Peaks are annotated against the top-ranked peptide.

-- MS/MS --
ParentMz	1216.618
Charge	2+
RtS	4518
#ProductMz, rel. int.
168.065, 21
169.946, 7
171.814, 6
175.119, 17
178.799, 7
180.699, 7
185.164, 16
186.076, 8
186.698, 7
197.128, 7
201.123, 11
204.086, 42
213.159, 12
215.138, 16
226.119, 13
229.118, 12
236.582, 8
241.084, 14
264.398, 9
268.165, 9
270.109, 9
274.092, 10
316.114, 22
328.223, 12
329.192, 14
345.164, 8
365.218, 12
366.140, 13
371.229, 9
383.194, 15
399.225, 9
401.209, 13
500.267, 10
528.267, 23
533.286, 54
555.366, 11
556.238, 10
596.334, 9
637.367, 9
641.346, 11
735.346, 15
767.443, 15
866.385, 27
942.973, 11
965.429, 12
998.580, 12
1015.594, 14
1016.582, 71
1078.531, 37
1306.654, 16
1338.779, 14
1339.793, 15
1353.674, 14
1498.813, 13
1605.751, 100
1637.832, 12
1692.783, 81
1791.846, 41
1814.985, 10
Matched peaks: 175.119 -> y1; 533.286 -> y5; 735.346 -> y7; 866.385 -> y8; 1078.531 -> y10; 1306.654 -> y12; 1605.751 -> y15; 1692.783 -> y16; 1791.846 -> y17; 213.159 -> b2; 528.267 -> b5; 641.346 -> b6; 185.164 -> a2; 500.267 -> a5; 201.123 -> int VE-CO; 229.118 -> int VE; 316.114 -> int EEG; 399.225 -> int EGIV
Candidate peptides:
1. LVEEGIVSPSDLDLVMSDGLGMR, good
Mods: none | Intensity explained: 48% | Bonds covered: 11 of 22 | Protein: L-gulonate 3-dehydrogenase (CRYL1, A0A6J2CQB5) | Location: 209-231 | Species: Zalophus californianus | Observed mass: 2431.221 Da

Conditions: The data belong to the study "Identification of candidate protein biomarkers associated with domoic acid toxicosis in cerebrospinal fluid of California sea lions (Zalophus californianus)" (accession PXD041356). organism=Zalophus californianus. The sample: material: cerebrospinal fluid; setting: stranded animals in rehabilitation, collected post-mortem. Cleavage enzyme: trypsin. Acquisition was done on Orbitrap Fusion Lumos.